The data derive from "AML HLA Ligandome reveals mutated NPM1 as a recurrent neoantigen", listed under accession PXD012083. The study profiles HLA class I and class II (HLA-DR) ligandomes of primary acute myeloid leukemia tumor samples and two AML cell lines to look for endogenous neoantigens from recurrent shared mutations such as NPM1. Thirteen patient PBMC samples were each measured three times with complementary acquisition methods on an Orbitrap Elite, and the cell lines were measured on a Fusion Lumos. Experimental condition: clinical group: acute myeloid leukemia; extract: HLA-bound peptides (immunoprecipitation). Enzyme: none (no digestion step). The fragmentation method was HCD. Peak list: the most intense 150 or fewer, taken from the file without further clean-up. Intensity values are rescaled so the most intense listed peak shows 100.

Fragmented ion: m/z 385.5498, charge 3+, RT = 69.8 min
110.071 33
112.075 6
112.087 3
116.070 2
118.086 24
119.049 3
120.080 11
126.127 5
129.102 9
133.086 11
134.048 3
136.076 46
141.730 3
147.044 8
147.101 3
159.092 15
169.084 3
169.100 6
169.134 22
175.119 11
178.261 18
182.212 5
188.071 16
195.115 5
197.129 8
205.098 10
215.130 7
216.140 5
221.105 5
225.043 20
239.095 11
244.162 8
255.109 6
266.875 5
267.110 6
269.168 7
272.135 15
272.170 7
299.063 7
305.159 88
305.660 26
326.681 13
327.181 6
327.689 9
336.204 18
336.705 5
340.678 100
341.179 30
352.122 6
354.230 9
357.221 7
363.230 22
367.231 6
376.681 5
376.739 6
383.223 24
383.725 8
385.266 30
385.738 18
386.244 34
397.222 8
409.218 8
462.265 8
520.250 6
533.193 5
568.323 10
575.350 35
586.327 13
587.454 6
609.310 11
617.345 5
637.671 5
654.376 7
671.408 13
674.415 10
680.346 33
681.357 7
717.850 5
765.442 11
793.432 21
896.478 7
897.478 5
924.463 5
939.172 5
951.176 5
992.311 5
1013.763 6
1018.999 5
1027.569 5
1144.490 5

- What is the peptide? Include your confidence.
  {"RSLHDAIMIV": 0.99}

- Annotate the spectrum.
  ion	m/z
Imm-H	110.07
Imm-R-NH3	112.09
y(1)+	118.09
b(5)++	305.16
b(5)++ 13C	305.66
b(6)++	340.68
b(6)++ 13C	341.18
b(3)+	357.22
b(7)++	397.22
b(5)+	609.31
b(6)+	680.35
a(7)+	765.44
b(7)+	793.43
a(8)+	896.48
a(8)+ 13C	897.48
b(8)+	924.46

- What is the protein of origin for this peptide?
  T-complex protein 1 subunit eta (CCT7, Q99832), residues 387 to 396.